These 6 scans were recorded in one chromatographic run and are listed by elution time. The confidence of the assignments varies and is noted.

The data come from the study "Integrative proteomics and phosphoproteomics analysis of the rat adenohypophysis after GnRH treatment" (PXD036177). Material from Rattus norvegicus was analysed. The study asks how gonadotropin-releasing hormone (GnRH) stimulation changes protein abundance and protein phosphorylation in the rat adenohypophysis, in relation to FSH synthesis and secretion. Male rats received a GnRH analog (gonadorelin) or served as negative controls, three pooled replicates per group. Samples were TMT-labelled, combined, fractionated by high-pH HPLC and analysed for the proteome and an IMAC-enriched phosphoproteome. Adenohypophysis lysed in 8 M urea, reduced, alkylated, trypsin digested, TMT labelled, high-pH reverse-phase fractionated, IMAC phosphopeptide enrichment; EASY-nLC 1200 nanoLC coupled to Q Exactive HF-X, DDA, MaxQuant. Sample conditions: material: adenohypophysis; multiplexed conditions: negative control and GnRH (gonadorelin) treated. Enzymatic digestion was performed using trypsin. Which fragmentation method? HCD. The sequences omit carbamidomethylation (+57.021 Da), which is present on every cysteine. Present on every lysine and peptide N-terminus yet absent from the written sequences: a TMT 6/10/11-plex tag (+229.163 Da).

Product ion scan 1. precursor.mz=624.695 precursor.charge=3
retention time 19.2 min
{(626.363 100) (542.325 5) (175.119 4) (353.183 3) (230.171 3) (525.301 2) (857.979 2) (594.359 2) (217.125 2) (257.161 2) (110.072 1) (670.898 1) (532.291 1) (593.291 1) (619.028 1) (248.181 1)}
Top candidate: NSTPASGSALQKPR
How sure: 60%
Identified fragments: 175.119 is y1 | 670.898 is y11++ | 532.291 is b3 | 619.028 is prec-NH3+++ | 230.171 is tag ion

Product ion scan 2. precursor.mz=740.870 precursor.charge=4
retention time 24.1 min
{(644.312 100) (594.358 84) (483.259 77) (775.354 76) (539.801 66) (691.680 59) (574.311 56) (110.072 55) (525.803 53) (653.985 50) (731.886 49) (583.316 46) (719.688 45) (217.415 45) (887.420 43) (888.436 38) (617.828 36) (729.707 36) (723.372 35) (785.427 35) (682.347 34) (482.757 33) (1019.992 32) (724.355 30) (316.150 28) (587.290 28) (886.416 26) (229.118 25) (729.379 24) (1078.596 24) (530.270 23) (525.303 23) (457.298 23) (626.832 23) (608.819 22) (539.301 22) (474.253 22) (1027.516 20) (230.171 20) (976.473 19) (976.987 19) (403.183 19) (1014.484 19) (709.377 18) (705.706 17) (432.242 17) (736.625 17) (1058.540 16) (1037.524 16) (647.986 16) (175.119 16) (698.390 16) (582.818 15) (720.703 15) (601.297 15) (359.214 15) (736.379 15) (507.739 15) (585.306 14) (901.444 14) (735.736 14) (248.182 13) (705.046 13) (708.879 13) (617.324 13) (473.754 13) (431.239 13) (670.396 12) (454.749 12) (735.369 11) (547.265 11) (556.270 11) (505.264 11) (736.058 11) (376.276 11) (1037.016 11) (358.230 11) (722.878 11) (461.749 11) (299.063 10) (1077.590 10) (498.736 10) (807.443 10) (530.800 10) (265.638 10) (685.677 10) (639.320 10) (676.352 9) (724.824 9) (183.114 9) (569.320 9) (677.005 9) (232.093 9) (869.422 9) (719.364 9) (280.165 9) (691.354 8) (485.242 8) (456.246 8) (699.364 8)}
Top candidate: EPELSHSGSERPEHTGLLMGGPSGGGR
How sure: 99%
Modifications: only the fixed ones; Intensity explained: 34%; Protein match: Basal cell adhesion molecule (Bcam, Q9ESS6); Taxon: Rattus norvegicus
Identified fragments: 175.119 is y1 | 530.270 is y6 | 265.638 is y6++ | 587.290 is y7 | 644.312 is y8 | 775.354 is y9 | 888.436 is y10 | 1058.540 is y12 | 976.473 is y20++ | 1019.992 is y21++ | 359.214 is b1 | 585.306 is b3 | 698.390 is b4 | 785.427 is b5 | 461.749 is b6++ | 505.264 is b7++ | 901.444 is b14++ | 601.297 is b14+++ | 653.985 is b16+++ | 1037.016 is b17++ | 691.680 is b17+++ | 729.379 is b18+++ | 670.396 is a4 | 232.093 is int SGS | 110.072 is immonium H | 230.171 is tag ion | 729.707 is b18+++ M+1 | 1037.524 is b17++ M+1

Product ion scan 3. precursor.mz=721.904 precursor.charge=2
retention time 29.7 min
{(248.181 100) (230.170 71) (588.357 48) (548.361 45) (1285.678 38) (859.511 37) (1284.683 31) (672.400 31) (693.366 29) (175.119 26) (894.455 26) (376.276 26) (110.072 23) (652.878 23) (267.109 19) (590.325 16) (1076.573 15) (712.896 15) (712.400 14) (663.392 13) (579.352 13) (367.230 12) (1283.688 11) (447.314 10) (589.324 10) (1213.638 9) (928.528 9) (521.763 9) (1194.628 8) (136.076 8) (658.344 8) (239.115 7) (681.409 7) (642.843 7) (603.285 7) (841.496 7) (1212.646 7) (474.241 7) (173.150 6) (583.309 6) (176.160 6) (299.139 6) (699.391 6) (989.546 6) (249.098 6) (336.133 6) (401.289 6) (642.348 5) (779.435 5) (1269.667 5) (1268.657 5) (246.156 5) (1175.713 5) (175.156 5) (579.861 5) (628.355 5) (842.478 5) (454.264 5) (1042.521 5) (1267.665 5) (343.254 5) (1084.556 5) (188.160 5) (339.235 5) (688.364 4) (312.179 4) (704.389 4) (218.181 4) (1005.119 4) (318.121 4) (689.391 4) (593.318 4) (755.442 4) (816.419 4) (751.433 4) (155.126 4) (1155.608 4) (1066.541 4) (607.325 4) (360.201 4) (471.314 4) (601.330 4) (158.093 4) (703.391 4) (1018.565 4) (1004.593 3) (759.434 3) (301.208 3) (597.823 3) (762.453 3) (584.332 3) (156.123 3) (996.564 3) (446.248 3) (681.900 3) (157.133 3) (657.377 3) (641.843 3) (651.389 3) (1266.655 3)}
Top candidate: HSFSAGPELLR
How sure: 99%
Modifications: only the fixed ones; Intensity explained: 21%
Identified fragments: 175.119 is y1 | 401.289 is y3 | 755.442 is y7 | 842.478 is y8 | 989.546 is y9 | 1076.573 is y10 | 367.230 is b1 | 454.264 is b2 | 601.330 is b3 | 688.364 is b4 | 816.419 is b6 | 1042.521 is b8 | 521.763 is b8++ | 1155.608 is b9 | 158.093 is y1-NH3 | 339.235 is a1 | 712.896 is prec-H2O++ | 110.072 is immonium H | 230.170 is tag ion

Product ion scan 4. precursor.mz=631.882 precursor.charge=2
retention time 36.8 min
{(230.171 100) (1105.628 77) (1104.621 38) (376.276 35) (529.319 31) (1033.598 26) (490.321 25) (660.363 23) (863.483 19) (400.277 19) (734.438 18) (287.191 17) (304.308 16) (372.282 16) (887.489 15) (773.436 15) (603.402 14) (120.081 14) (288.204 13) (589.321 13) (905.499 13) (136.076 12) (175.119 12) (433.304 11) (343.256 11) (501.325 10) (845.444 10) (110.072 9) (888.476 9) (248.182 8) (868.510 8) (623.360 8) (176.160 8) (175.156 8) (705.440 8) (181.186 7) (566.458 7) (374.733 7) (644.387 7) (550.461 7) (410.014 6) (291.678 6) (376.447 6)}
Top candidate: GIEMLNK
How sure: 99%
Modifications: only the fixed ones; Intensity explained: 49%; Protein match: Inter-alpha-trypsin inhibitor heavy chain H3 (Itih3, Q63416); Taxon: Rattus norvegicus
Identified fragments: 376.276 is y1 | 490.321 is y2 | 603.402 is y3 | 734.438 is y4 | 863.483 is y5 | 287.191 is b1 | 400.277 is b2 | 529.319 is b3 | 660.363 is b4 | 773.436 is b5 | 887.489 is b6 | 372.282 is a2 | 501.325 is a3 | 623.360 is prec-NH3++ | 230.171 is tag ion

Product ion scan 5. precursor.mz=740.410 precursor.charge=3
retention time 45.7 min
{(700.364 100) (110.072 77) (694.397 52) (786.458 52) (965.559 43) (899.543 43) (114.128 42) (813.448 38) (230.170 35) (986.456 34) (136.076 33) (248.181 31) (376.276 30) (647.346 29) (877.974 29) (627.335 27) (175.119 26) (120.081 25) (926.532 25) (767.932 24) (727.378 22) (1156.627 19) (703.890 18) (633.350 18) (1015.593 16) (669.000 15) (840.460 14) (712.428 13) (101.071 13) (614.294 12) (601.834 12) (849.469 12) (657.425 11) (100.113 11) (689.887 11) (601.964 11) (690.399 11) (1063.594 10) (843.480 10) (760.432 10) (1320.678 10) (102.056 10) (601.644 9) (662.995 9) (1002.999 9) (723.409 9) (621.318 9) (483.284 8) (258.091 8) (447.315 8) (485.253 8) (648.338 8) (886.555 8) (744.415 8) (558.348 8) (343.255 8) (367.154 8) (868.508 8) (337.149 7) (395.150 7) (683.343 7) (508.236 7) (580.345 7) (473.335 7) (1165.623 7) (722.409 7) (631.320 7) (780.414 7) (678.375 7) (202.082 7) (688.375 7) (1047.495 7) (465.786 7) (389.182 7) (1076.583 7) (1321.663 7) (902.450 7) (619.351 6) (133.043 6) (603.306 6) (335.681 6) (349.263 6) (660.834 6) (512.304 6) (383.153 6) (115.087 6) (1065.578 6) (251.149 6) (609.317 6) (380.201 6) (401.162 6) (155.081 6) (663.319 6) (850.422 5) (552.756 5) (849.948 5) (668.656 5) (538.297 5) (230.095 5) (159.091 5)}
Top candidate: LGGTVELPCHLLPPTTER
How sure: 99%
Modifications: only the fixed ones; Intensity explained: 38%; Protein match: Nectin cell adhesion molecule 2 (Nectin2, Q5FVC5); Taxon: Rattus norvegicus
Identified fragments: 175.119 is y1 | 603.306 is y5 | 700.364 is y6 | 813.448 is y7 | 926.532 is y8 | 1063.594 is y9 | 1320.678 is y11 | 343.255 is b1 | 558.348 is b4 | 786.458 is b6 | 899.543 is b7 | 1156.627 is b9 | 647.346 is b10++ | 703.890 is b11++ | 760.432 is b12++ | 683.343 is y6-NH3 | 395.150 is int PCH | 508.236 is int LPCH | 621.318 is int PCHLL | 102.056 is immonium E | 110.072 is immonium H | 133.043 is immonium C(cam) | 230.170 is tag ion

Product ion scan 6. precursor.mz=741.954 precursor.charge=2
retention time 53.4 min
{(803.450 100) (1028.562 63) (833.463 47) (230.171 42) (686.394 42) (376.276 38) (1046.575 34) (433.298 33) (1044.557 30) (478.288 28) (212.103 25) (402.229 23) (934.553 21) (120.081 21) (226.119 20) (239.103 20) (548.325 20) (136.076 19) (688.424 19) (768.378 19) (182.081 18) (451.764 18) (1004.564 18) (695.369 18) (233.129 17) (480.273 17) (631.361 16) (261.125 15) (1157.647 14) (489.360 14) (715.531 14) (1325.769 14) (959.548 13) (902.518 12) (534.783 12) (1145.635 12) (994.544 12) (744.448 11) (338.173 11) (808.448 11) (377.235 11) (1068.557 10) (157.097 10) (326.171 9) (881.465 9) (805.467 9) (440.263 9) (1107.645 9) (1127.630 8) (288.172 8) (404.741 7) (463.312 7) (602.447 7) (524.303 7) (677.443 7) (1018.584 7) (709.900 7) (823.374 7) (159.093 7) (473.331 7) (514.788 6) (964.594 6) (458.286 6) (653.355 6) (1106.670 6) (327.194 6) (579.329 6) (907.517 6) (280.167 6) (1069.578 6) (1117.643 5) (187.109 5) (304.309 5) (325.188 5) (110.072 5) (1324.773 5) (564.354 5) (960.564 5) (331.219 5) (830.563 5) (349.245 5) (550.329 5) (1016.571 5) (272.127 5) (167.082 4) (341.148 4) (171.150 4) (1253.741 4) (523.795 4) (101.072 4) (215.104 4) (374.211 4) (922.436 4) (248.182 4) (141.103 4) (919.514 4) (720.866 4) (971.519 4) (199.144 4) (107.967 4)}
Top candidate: FFEDLILK
How sure: 90%
Modifications: only the fixed ones; Intensity explained: 17%; Protein match: ATPase family AAA domain-containing protein 2 (Atad2, A0A8I5ZNS1); Taxon: Rattus norvegicus
Identified fragments: 376.276 is y1 | 489.360 is y2 | 602.447 is y3 | 715.531 is y4 | 830.563 is y5 | 1106.670 is y7 | 377.235 is b1 | 524.303 is b2 | 653.355 is b3 | 768.378 is b4 | 881.465 is b5 | 994.544 is b6 | 1107.645 is b7 | 349.245 is a1 | 120.081 is immonium F | 230.171 is tag ion